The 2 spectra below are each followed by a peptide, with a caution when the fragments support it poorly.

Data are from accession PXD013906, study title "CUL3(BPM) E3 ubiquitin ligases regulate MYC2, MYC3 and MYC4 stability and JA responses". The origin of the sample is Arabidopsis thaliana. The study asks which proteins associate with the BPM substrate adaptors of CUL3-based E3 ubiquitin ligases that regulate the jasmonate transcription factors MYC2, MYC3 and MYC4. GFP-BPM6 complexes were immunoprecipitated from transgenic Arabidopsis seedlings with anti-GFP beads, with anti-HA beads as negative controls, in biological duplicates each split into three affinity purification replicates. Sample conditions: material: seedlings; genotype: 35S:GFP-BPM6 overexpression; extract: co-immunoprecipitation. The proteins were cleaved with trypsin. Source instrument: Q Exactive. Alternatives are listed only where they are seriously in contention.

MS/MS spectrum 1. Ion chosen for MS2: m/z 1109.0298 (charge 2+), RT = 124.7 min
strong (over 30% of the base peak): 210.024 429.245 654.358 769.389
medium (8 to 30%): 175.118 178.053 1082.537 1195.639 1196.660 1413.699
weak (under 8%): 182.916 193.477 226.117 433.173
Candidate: SMVDELEAM[+15.9949]LDVVDPQPQGK
Confidence: fairly confident
Marked peaks: 226.117 [int(PQ)], 429.245 [y4], 433.173 [b4], 654.358 [y6], 769.389 [y7], 1082.537 [y10], 1195.639 [y11], 1413.699 [y13]

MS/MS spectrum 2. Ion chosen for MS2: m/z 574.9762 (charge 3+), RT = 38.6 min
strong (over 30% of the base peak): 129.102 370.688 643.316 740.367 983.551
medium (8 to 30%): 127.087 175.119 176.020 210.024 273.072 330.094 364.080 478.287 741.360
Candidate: AKIQDKEGIPPDQQR
Confidence: tentative
Marked peaks: 175.119 [y1], 370.688 [y6++], 643.316 [y5], 740.367 [y6], 983.551 [b9]